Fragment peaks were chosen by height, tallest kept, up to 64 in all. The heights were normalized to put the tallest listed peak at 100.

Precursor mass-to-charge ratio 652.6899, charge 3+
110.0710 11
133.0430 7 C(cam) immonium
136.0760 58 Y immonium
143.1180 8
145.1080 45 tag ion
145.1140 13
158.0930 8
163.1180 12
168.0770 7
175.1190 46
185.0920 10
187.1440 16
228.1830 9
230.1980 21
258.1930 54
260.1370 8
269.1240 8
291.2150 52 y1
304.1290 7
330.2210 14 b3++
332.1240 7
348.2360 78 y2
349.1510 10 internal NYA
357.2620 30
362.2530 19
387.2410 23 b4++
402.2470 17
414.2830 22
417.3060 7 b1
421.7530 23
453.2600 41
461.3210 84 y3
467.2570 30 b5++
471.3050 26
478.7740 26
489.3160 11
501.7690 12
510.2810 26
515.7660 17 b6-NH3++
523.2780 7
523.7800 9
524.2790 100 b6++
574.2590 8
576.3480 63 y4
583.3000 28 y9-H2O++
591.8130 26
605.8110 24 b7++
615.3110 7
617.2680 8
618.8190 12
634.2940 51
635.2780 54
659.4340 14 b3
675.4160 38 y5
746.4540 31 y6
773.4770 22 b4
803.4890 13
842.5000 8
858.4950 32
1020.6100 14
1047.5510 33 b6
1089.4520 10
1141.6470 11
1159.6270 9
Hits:
  [+144.1021]-K[+144.1021]LENC[+57.0215]NYAVDLGK[+144.1021], 99%
Molecular formula: C77[13C]9H142N21[15N]3O25S | Error: -1.7 ppm | Matched intensity: 50% | Cleavages seen: 11 of 12 | From protein: Plastin-2 (Lcp1, Q61233) | Taxon: Mus musculus | Precursor neutral mass: 1955.048 Da

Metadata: The sample was prepared from Mus musculus. Experimental condition: material: sperm; itraq mix: Cmtm4 knockout and wild type. The proteins underwent trypsin digestion. MS/MS acquired on Q Exactive.